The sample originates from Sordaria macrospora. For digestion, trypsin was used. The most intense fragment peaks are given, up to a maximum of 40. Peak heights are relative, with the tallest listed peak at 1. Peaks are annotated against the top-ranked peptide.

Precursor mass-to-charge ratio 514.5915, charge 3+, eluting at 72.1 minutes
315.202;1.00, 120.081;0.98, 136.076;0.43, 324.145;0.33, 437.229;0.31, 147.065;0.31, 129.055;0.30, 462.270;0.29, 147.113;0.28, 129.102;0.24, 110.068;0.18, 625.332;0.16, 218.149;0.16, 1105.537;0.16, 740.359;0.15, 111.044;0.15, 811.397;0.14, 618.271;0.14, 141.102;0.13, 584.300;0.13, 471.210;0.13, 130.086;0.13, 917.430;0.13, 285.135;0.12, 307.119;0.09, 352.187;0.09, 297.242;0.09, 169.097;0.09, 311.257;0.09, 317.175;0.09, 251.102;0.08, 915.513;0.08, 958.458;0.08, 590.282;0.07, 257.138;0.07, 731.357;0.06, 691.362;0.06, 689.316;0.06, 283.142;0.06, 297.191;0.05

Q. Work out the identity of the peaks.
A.
120.081	immonium F
129.102	y1-H2O
130.086	y1-NH3
136.076	immonium Y
141.102	internal-PA-CO
147.113	y1
169.097	internal-PA
218.149	y2
257.138	internal-HF-CO
285.135	internal-HF
297.191	y3-H2O
315.202	y3
324.145	internal-WH
437.229	b3
462.270	y4
471.210	internal-WHF
584.300	b4
625.332	y5
689.316	b11-H2O 2+
731.357	b5
740.359	y6
811.397	y7
917.430	b7
958.458	y8
1105.537	y9

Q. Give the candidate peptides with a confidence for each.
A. IWHFFADYFPAK
Confidence: 0.99

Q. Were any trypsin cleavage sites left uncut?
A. Count: 0.